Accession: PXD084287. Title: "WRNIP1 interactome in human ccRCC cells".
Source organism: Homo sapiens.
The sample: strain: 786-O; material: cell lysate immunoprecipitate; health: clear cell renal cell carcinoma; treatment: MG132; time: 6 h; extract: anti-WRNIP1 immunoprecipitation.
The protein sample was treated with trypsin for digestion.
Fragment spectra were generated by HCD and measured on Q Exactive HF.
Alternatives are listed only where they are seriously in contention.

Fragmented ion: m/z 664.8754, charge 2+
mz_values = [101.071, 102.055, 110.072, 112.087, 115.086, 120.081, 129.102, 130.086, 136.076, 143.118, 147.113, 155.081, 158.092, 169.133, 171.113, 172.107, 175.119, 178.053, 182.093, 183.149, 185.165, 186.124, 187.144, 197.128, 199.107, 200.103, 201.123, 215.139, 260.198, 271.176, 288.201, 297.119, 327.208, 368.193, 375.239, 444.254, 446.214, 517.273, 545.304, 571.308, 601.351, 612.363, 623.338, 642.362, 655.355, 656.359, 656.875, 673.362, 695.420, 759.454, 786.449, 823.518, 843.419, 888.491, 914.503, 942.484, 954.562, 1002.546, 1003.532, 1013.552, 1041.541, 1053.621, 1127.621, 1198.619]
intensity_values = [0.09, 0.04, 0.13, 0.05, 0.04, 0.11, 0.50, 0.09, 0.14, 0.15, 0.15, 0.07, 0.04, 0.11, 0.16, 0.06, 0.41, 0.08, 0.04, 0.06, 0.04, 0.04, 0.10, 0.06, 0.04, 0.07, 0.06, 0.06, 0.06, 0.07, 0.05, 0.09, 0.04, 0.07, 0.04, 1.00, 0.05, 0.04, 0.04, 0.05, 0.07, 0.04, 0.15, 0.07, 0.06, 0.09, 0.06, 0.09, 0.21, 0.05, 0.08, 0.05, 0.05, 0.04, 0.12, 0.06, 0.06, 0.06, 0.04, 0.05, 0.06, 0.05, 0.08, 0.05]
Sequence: IGRNEC(+71.04)VVVIR (prob. 75%); else anything else (prob. 25%)
Peak assignments: y1 (175.119) | y2 (288.201) | y6 (759.454) | y7 (888.491) | y8 (1002.546) | b2 (171.113) | b3 (327.208) | b7 (843.419) | b8 (942.484) | b9 (1041.541) | y1-NH3 (158.092) | y2-NH3 (271.176) | y9-NH3++ (571.308) | y10-NH3 (1198.619) | a2 (143.118) | a9 (1013.552) | prec-NH3++ (656.359) | immonium E (102.055) | immonium R-NH3 (112.087)